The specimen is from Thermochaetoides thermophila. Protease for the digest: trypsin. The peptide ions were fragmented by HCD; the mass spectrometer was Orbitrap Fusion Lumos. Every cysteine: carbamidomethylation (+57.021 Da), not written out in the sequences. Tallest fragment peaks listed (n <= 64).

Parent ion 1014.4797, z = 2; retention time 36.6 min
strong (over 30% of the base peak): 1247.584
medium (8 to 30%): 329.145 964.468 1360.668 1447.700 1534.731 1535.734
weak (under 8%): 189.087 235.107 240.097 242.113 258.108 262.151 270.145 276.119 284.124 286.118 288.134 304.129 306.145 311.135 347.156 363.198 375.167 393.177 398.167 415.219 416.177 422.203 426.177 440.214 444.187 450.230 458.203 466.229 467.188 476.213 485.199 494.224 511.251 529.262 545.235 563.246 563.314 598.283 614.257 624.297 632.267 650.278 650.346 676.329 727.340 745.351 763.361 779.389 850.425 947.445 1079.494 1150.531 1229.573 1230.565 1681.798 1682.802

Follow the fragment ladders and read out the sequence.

For the precursor at m/z 1014.4797 in charge state 2+, the neutral mass is 2026.945 Da.

y series, read from the C-terminus, starting from water plus a proton (19.018):
y2 262.151: +243.133 = possibly D + K, or R + S
y3 363.198: +101.047 = T
y4 450.230: +87.032 = S
y5 563.314: +113.084 = L/I
y6 650.346: +87.032 = S
y7 779.389: +129.043 = E
y8 850.425: +71.036 = A
y9 964.468: +114.043 = N
y10 1079.494: +115.026 = D
y11 1150.531: +71.037 = A
y12 1247.584: +97.053 = P
y13 1360.668: +113.084 = L/I
y14 1447.700: +87.032 = S
y15 1534.731: +87.031 = S
y16 1681.798: +147.067 = F
Interval from the last y ion to the full peptide (MH+): 346.15 = a stretch of undetermined residues

The b ladder begins at 1.007 (a proton) and is read from the N-terminus:
b2 189.087: +188.080 = possibly G + M, or S + T
b3 276.119: +87.032 = S
b4 347.156: +71.037 = A
b5 494.224: +147.068 = F

The steps fix {188.080}SAFSSLPADNAESLST{243.133}, where a mass stands for residues that they leave open. Each L may be isoleucine.

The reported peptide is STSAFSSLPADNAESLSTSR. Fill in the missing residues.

Gap 188.080 -> ST (188.080)
Gap 243.133 -> SR (243.133)
Peptide mass: 2026.944 Da (calculated).

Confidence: almost certain, 99%
What each peak is: y12 = 1247.58, y15 isotope = 1535.73, y15 = 1534.73, y9 = 964.47, b4-H2O = 329.15, y14 = 1447.70, y13 = 1360.67, y6 = 650.35, b3-H2O = 258.11, y4 = 450.23, y12-NH3 = 1230.57, y10 = 1079.49, y11 = 1150.53, b5-H2O = 476.21, y16 isotope = 1682.80, b4 = 347.16, int. SAF = 306.15, b5 = 494.22, y16 = 1681.80, y12-H2O = 1229.57, y12^2+ = 624.30, y8 = 850.43, b8-H2O = 763.36, int. PADN = 398.17, a5 = 466.23, b2 = 189.09, y7 = 779.39, b7-H2O = 650.28, y3 = 363.20, int. SAF-H2O = 288.13, int. FS = 235.11, y5 = 563.31, b6-H2O = 563.25, int. SAFS = 393.18, int. PAD = 284.12, y9-NH3 = 947.45, b3 = 276.12, y2 = 262.15